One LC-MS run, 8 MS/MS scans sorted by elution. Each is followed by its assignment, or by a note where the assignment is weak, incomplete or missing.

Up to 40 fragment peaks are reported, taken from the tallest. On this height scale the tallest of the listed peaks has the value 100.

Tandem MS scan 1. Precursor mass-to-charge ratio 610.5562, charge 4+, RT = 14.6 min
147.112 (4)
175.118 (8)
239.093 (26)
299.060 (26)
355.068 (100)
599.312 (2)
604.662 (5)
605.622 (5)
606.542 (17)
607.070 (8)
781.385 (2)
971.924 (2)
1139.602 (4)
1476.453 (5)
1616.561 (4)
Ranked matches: no confident match

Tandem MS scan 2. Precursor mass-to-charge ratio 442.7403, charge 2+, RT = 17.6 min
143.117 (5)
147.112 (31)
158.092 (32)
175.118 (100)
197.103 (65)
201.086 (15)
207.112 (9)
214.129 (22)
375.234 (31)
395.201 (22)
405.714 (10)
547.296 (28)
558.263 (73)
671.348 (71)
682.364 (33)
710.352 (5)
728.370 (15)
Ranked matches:
1) GRIYGYR | very likely, 90%
Ion assignments:
175.118 → y1+
395.201 → y3+
558.263 → y4+
671.348 → y5+
214.129 → b2+
547.296 → b5+
710.352 → b6+
158.092 → y1-NH3+
405.714 → y6-NH3++
197.103 → b2-NH3+
682.364 → a6+

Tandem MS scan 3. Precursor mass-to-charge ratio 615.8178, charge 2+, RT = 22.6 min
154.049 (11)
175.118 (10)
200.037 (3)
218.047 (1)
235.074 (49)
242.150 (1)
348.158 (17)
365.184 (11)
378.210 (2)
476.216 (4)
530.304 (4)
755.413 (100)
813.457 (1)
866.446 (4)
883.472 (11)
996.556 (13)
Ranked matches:
1) SM[+15.9949]LQPQGAINR | very likely, 95%
Ion assignments:
175.118 → y1+
530.304 → y5+
755.413 → y7+
378.210 → y7++
883.472 → y8+
996.556 → y9+
235.074 → b2+
348.158 → b3+
476.216 → b4+
866.446 → y8-NH3+
242.150 → int. LQ

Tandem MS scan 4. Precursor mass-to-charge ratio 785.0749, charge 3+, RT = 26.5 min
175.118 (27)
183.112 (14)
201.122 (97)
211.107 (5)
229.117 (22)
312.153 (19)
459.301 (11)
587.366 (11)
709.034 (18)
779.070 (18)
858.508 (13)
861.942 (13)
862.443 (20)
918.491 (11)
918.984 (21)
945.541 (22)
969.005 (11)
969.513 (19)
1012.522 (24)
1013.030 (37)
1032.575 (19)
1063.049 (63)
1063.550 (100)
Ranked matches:
1) EVTSTIQRDQYSSGTIQGVKR | near certain, 99%
Ion assignments:
175.118 → y1+
459.301 → y4+
587.366 → y5+
858.508 → y8+
945.541 → y9+
1032.575 → y10+
861.942 → y15++
918.491 → y16++
969.005 → y17++
1012.522 → y18++
1063.049 → y19++
709.034 → y19+++
229.117 → b2+
211.107 → b2-H2O+
312.153 → b3-H2O+
201.122 → a2+
779.070 → precursor-H2O+++
862.443 → y15++ iso1
969.513 → y17++ iso1
1013.030 → y18++ iso1
1063.550 → y19++ iso1

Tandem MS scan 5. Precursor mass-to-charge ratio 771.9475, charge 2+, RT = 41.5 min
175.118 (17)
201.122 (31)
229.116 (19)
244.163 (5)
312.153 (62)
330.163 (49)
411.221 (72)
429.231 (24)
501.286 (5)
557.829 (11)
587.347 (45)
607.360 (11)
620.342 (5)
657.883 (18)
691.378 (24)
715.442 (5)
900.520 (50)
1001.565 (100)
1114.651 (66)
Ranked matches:
1) DLTVITGQKPTITR | near certain, 99%
Ion assignments:
175.118 → y1+
587.347 → y5+
715.442 → y6+
900.520 → y8+
1001.565 → y9+
501.286 → y9++
1114.651 → y10+
557.829 → y10++
607.360 → y11++
657.883 → y12++
229.116 → b2+
330.163 → b3+
429.231 → b4+
312.153 → b3-H2O+
411.221 → b4-H2O+
201.122 → a2+

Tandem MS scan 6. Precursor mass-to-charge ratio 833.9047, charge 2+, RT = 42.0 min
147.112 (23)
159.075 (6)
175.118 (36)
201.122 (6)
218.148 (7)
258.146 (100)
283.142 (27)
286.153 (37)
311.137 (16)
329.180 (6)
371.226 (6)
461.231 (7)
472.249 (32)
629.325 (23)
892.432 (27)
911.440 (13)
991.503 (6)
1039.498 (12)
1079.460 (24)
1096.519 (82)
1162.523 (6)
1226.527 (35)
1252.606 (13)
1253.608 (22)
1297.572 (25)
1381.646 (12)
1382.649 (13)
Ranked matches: no confident match

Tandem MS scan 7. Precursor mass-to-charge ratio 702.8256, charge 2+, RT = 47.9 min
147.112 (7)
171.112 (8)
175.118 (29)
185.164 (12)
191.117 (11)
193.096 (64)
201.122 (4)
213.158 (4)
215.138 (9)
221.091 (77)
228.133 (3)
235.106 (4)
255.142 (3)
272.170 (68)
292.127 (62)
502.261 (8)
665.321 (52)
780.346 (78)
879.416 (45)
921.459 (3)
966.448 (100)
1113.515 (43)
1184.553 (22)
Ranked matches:
1) GYAFSVDYTEPR | near certain, 99%
Ion assignments:
175.118 → y1+
272.170 → y2+
502.261 → y4+
665.321 → y5+
780.346 → y6+
879.416 → y7+
966.448 → y8+
1113.515 → y9+
1184.553 → y10+
221.091 → b2+
292.127 → b3+
255.142 → y2-NH3+
193.096 → a2+
235.106 → int. YA

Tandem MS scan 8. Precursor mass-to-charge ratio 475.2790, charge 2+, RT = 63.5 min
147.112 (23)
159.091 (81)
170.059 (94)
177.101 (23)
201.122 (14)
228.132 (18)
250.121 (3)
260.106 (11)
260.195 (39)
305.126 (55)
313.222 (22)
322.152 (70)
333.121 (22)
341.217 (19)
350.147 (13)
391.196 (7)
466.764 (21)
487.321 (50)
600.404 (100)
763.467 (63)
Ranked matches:
1) WYIGGILK | very likely, 90%
Ion assignments:
147.112 → y1+
260.195 → y2+
487.321 → y5+
600.404 → y6+
763.467 → y7+
350.147 → b2+
322.152 → a2+
466.764 → precursor-NH3++
228.132 → int. IGG
341.217 → int. IGGI
391.196 → int. YIGG
159.091 → imm. W

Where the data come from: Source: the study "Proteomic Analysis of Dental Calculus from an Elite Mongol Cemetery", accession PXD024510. Protein cleavage by trypsin. Instrument for these spectra: Q Exactive.